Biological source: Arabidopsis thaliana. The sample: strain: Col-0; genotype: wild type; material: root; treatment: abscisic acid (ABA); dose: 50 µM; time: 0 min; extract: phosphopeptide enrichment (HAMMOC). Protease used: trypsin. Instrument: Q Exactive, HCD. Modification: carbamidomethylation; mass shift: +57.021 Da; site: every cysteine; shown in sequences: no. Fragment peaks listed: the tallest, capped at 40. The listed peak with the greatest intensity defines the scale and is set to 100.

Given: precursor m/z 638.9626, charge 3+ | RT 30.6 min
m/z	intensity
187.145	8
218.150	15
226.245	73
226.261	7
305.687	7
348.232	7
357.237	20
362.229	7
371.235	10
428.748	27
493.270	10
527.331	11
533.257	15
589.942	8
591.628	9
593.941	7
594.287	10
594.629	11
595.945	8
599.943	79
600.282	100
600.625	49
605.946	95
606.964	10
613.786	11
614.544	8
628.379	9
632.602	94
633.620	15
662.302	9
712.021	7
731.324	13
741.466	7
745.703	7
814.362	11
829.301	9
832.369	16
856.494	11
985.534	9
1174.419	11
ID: RKLETLDETS[+79.9663]EGEEAK 0.95
Calculated monoisotopic mass: 1913.8619 Da
Precursor mass error: +2.1 ppm
Share of listed intensity explained: 23%
Cleavages seen: 9 of 15
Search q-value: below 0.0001
Precursor neutral mass: 1913.866 Da
Residues whose order the peaks leave open: R1-E4, G12-E14, A15-K16
Fragment ions:
| m/z | ion |
|---|---|
| 218.150 | y2 |
| 305.687 | b5-H2O(2+) |
| 362.229 | b6-H2O(2+) |
| 371.235 | b6(2+) |
| 428.748 | b7(2+) |
| 493.270 | b8(2+) |
| 527.331 | b4 |
| 533.257 | y5 |
| 628.379 | b5 |
| 662.302 | y6 |
| 731.324 | y7-H3PO4 |
| 741.466 | b6 |
| 829.301 | y7 |
| 832.369 | y8-H3PO4 |
| 856.494 | b7 |
| 985.534 | b8 |
| 1174.419 | y10 |